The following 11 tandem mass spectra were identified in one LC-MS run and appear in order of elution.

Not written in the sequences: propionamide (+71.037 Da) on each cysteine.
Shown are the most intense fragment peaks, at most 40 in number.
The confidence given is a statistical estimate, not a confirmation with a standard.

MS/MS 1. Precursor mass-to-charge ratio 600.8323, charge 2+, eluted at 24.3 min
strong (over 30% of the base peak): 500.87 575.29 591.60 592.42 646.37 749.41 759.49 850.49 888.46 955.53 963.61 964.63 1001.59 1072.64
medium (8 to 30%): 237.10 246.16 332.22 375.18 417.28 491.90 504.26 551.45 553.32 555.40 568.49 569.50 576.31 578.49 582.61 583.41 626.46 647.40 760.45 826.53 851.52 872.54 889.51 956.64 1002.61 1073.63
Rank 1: KALELAAEEAR 0.99
Matched intensity: 55%
What each peak is: 246.16 is y2 | 375.18 is y3 | 504.26 is y4 | 575.29 is y5 | 646.37 is y6 | 759.49 is y7 | 888.46 is y8 | 1001.59 is y9 | 1072.64 is y10 | 555.40 is b5 | 626.46 is b6 | 826.53 is b8 | 955.53 is b9 | 591.60 is parent-H2O(2+) | 576.31 is y5 M+1 | 647.40 is y6 M+1 | 760.45 is y7 M+1 | 889.51 is y8 M+1 | 956.64 is b9 M+1 | 1002.61 is y9 M+1 | 1073.63 is y10 M+1

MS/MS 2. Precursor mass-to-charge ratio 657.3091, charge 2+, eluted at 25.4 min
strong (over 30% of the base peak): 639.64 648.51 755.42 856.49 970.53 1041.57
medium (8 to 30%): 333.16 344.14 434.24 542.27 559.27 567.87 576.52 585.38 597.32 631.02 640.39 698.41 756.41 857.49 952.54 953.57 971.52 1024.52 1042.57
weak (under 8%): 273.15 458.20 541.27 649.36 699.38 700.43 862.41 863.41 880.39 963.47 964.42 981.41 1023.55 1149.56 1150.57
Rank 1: SGQANTGTYTWK 0.99
Matched intensity: 80%
What each peak is: 333.16 is y2 | 434.24 is y3 | 597.32 is y4 | 698.41 is y5 | 755.42 is y6 | 856.49 is y7 | 970.53 is y8 | 1041.57 is y9 | 585.38 is y10(2+) | 273.15 is b3 | 344.14 is b4 | 458.20 is b5 | 559.27 is b6 | 880.39 is b9 | 981.41 is b10 | 952.54 is y8-H2O | 1023.55 is y9-H2O | 1024.52 is y9-NH3 | 576.52 is y10-H2O(2+) | 541.27 is b6-H2O | 542.27 is b6-NH3 | 700.43 is b8-NH3 | 862.41 is b9-H2O | 963.47 is b10-H2O | 964.42 is b10-NH3 | 1149.56 is b11-H2O | 1150.57 is b11-NH3 | 648.51 is parent-H2O(2+) | 756.41 is y6 M+1 | 857.49 is y7 M+1 | 971.52 is y8 M+1 | 1042.57 is y9 M+1

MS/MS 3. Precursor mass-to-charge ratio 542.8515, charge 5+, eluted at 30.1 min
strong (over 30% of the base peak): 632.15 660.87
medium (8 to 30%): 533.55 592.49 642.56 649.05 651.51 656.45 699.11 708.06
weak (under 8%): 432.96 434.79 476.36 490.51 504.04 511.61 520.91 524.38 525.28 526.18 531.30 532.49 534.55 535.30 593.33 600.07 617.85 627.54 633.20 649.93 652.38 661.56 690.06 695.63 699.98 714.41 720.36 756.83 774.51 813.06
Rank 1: ADGAKPSGSGKDDDIIDAEYKEEDGK 0.90
Matched intensity: 28%
What each peak is: 592.49 is y10(2+) | 649.05 is y11(2+) | 651.51 is b14(2+) | 708.06 is b15(2+) | 642.56 is b14-H2O(2+) | 699.11 is b15-H2O(2+)

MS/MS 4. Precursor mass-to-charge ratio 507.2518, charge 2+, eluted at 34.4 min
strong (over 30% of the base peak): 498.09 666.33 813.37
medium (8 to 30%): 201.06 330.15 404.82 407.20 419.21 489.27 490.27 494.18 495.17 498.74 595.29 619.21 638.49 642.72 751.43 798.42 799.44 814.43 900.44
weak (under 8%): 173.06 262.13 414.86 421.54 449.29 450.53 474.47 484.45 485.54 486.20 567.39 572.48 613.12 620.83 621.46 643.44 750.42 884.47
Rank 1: ISFATSMEK 0.99
Matched intensity: 58%
What each peak is: 407.20 is y3 | 494.18 is y4 | 595.29 is y5 | 666.33 is y6 | 813.37 is y7 | 900.44 is y8 | 201.06 is b2 | 419.21 is b4 | 330.15 is b3-H2O | 173.06 is a2 | 498.09 is parent-H2O(2+) | 814.43 is y7 M+1

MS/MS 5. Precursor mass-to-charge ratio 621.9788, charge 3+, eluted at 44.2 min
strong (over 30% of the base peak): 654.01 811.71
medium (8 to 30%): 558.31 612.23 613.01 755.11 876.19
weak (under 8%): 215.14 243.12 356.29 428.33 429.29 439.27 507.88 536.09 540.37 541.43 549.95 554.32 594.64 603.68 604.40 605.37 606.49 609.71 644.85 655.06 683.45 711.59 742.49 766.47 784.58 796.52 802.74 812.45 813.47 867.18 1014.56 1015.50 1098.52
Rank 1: IELSDPGKEEIVDYEK 0.99
Matched intensity: 69%
What each peak is: 439.27 is y3 | 554.32 is y4 | 766.47 is y6 | 654.01 is y11(2+) | 711.59 is y12(2+) | 755.11 is y13(2+) | 811.71 is y14(2+) | 876.19 is y15(2+) | 243.12 is b2 | 558.31 is b5 | 1098.52 is b10 | 549.95 is b10(2+) | 606.49 is b11(2+) | 540.37 is b5-H2O | 215.14 is a2

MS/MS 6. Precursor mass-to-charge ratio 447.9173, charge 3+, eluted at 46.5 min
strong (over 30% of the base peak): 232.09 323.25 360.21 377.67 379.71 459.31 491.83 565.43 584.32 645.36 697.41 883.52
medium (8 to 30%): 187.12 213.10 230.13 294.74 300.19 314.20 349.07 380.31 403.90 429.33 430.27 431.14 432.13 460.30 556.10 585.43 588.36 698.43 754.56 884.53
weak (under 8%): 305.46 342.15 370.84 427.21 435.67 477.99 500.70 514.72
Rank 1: IVEIEIGEVQGR 0.99
Matched intensity: 84%
What each peak is: 232.09 is y2 | 360.21 is y3 | 459.31 is y4 | 230.13 is y4(2+) | 588.36 is y5 | 294.74 is y5(2+) | 645.36 is y6 | 323.25 is y6(2+) | 379.71 is y7(2+) | 500.70 is y9(2+) | 565.43 is y10(2+) | 213.10 is b2 | 697.41 is b6 | 349.07 is b6(2+) | 754.56 is b7 | 377.67 is b7(2+) | 883.52 is b8 | 491.83 is b9(2+) | 556.10 is b10(2+) | 370.84 is y7-H2O(2+) | 314.20 is a3 or y6-H2O(2+) | 584.32 is b5 or b11(2+) | 460.30 is y4 M+1 | 698.43 is b6 M+1 | 884.53 is b8 M+1

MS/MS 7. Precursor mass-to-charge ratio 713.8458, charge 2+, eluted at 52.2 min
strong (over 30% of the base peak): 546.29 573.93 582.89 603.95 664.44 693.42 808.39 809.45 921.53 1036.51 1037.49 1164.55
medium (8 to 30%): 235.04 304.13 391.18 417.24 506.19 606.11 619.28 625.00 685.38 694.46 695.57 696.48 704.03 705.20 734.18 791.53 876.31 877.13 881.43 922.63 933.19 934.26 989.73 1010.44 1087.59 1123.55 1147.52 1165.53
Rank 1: VYQDLDFEIER 0.99
Matched intensity: 75%
What each peak is: 304.13 is y2 | 417.24 is y3 | 546.29 is y4 | 693.42 is y5 | 808.39 is y6 | 921.53 is y7 | 1036.51 is y8 | 1164.55 is y9 | 582.89 is y9(2+) | 664.44 is y10(2+) | 391.18 is b3 | 506.19 is b4 | 619.28 is b5 | 881.43 is b7 | 1010.44 is b8 | 1123.55 is b9 | 1147.52 is y9-NH3 | 573.93 is y9-H2O(2+) | 235.04 is a2 | 694.46 is y5 M+1 | 809.45 is y6 M+1 | 922.63 is y7 M+1 | 1037.49 is y8 M+1 | 1165.53 is y9 M+1

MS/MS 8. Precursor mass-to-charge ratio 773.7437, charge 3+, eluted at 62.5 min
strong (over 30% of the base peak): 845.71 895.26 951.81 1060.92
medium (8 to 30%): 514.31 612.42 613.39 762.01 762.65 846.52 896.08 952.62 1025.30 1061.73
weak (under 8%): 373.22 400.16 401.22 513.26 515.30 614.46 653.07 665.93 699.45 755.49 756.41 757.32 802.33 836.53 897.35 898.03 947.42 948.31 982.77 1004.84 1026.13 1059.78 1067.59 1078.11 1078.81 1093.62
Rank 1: QAAFLVPTTILAEQHYQNFK 0.90
Matched intensity: 68%
What each peak is: 1093.62 is y8 | 845.71 is y14(2+) | 895.26 is y15(2+) | 951.81 is y16(2+) | 1025.30 is y17(2+) | 1060.92 is y18(2+) | 400.16 is b4-H2O | 401.22 is b4-NH3 | 514.31 is b5-NH3 | 612.42 is b6-H2O | 515.30 is b5-NH3 M+1

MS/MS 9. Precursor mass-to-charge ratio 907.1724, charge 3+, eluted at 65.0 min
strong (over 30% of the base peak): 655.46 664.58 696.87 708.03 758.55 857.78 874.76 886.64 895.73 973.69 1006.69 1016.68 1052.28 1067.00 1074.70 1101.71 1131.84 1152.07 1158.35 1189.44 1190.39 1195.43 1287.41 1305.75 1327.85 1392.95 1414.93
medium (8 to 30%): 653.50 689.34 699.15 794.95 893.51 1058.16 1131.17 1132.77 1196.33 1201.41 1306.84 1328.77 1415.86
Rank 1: IFNKFEQVSLVSPVGTGGTGLGLSIAK 0.90
Matched intensity: 62%
What each peak is: 758.55 is y8 | 973.69 is y11 | 1074.70 is y12 | 1131.84 is y13 | 1327.85 is y15 | 664.58 is y15(2+) | 1414.93 is y16 | 708.03 is y16(2+) | 857.78 is y19(2+) | 1006.69 is b8 | 1305.75 is b11 | 653.50 is b11(2+) | 1392.95 is b12 | 794.95 is b14(2+) | 1067.00 is b21(2+) | 1152.07 is b23(2+) | 1195.43 is b24(2+) | 1287.41 is b26(2+) | 699.15 is y16-H2O(2+) | 893.51 is b17-H2O(2+) | 1132.77 is y13 M+1 | 1306.84 is b11 M+1 | 1328.77 is y15 M+1 | 1415.86 is y16 M+1

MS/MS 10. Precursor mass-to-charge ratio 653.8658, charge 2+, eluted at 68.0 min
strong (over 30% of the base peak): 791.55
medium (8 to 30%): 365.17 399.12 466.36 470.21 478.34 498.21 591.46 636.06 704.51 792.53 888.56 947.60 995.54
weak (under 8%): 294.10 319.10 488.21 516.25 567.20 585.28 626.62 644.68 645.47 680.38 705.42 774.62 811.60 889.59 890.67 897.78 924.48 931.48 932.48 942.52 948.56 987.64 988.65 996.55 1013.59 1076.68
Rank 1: ETEGVSILLAFK 0.99
Matched intensity: 73%
What each peak is: 294.10 is y2 | 365.17 is y3 | 478.34 is y4 | 591.46 is y5 | 704.51 is y6 | 791.55 is y7 | 890.67 is y8 | 947.60 is y9 | 1076.68 is y10 | 516.25 is b5 | 942.52 is b9 | 1013.59 is b10 | 399.12 is b4-H2O | 498.21 is b5-H2O | 585.28 is b6-H2O | 811.60 is b8-H2O | 924.48 is b9-H2O | 995.54 is b10-H2O | 488.21 is a5 | 705.42 is y6 M+1 | 792.53 is y7 M+1 | 948.56 is y9 M+1 | 996.55 is b10-H2O M+1

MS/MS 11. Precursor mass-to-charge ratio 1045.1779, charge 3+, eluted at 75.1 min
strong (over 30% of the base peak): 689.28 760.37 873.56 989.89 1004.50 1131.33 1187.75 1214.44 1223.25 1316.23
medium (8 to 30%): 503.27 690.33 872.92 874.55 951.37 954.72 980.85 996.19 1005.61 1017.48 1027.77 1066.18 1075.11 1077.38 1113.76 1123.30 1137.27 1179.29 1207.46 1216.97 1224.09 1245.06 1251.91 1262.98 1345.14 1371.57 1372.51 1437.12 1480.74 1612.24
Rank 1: YTASPLSGINPDTGTAADNMLGIIAWGGDVR 0.90
Matched intensity: 64%
What each peak is: 503.27 is y5 | 689.28 is y6 | 760.37 is y7 | 873.56 is y8 | 1017.48 is y20(2+) | 1179.29 is y23(2+) | 1207.46 is y24(2+) | 1004.50 is b10 | 989.89 is b20(2+) | 1131.33 is b23(2+) | 1187.75 is b24(2+) | 1223.25 is b25(2+) | 1316.23 is b26(2+) | 1345.14 is b27(2+) | 1113.76 is y22-H2O(2+) | 1214.44 is b25-H2O(2+) | 690.33 is y6 M+1 | 874.55 is y8 M+1 | 1005.61 is b10 M+1

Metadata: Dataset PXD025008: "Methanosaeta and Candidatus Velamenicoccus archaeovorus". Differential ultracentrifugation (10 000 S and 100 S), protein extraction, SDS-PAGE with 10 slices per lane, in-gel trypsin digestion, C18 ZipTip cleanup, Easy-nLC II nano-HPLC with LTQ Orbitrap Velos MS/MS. Conditions of this sample: run type: fraction series; organism: Methanosaeta and Candidatus Velamenicoccus archaeovorus (enrichment culture); material: cells; medium: methanogenic medium with limonene as carbon source; extract: 10 000 S pellet (10kS cells); fraction: gel slice 04. The proteins were cleaved with trypsin. These are CID spectra acquired on LTQ Orbitrap Velos. Fragment masses are of low resolution, good to about 0.5 m/z.